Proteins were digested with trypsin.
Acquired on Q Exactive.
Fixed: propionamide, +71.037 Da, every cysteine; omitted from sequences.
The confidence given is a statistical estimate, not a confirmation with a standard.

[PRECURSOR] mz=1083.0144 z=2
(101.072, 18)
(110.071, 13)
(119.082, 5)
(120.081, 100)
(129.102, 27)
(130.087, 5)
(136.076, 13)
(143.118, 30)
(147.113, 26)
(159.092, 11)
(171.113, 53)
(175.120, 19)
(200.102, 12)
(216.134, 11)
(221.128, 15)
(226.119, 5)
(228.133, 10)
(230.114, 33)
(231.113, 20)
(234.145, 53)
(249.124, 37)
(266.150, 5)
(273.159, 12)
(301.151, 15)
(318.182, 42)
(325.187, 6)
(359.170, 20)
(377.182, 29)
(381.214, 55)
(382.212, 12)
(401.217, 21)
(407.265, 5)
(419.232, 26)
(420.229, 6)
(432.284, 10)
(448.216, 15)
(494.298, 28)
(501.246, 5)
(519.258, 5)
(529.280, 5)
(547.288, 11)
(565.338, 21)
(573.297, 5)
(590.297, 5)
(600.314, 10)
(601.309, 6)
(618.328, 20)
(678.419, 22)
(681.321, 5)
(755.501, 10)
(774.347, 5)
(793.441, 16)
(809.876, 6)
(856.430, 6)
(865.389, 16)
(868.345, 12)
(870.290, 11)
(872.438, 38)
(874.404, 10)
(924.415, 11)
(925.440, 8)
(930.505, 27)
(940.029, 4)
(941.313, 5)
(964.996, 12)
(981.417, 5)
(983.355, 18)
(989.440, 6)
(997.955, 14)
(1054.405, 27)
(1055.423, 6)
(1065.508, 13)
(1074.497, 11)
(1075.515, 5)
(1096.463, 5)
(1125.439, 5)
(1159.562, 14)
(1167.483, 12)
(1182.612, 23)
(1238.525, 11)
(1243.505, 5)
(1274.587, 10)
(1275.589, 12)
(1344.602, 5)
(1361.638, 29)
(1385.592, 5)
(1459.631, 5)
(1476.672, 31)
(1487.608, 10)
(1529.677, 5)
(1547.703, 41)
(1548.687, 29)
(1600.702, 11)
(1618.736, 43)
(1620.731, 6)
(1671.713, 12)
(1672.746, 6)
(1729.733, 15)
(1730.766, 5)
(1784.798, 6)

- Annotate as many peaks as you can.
  m/z 147.113: y1
m/z 234.145: y2
m/z 381.214: y3
m/z 494.298: y4
m/z 565.338: y5
m/z 678.419: y6
m/z 793.441: y7
m/z 930.505: y8
m/z 1159.562: y10
m/z 1274.587: y11
m/z 1361.638: y12
m/z 681.321: y12++
m/z 1476.672: y13
m/z 1547.703: y14
m/z 774.347: y14++
m/z 1618.736: y15
m/z 809.876: y15++
m/z 924.415: y17++
m/z 997.955: y18++
m/z 171.113: b2
m/z 318.182: b3
m/z 419.232: b4
m/z 547.288: b5
m/z 618.328: b6
m/z 1487.608: b14
m/z 1600.702: b15
m/z 1671.713: b16
m/z 1784.798: b17
m/z 129.102: y1-H2O
m/z 130.087: y1-NH3
m/z 216.134: y2-H2O
m/z 1344.602: y12-NH3
m/z 1459.631: y13-NH3
m/z 1529.677: y14-H2O
m/z 865.389: y16-NH3++
m/z 401.217: b4-H2O
m/z 529.280: b5-H2O
m/z 600.314: b6-H2O
m/z 601.309: b6-NH3
m/z 874.404: b9-NH3
m/z 989.440: b10-NH3
m/z 143.118: a2
m/z 1074.497: prec-NH3++
m/z 200.102: int QA
m/z 221.128: int FT-CO
m/z 230.114: int TQ
m/z 231.113: int FT-H2O
m/z 249.124: int FT
m/z 301.151: int TQA
m/z 359.170: int FTQ-H2O
m/z 377.182: int FTQ
m/z 101.072: immonium Q
m/z 110.071: immonium H
m/z 120.081: immonium F
m/z 1275.589: y11 iso1

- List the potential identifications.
  AVFTQAADSDNDHDLALFSK
Probability correct: 99%

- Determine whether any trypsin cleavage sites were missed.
  None were missed.

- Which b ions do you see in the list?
  b2, b3, b4, b5, b6, b14, b15, b16 and b17.

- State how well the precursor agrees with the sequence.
  The calculated m/z is 1083.0109, so the error is +3.2 ppm.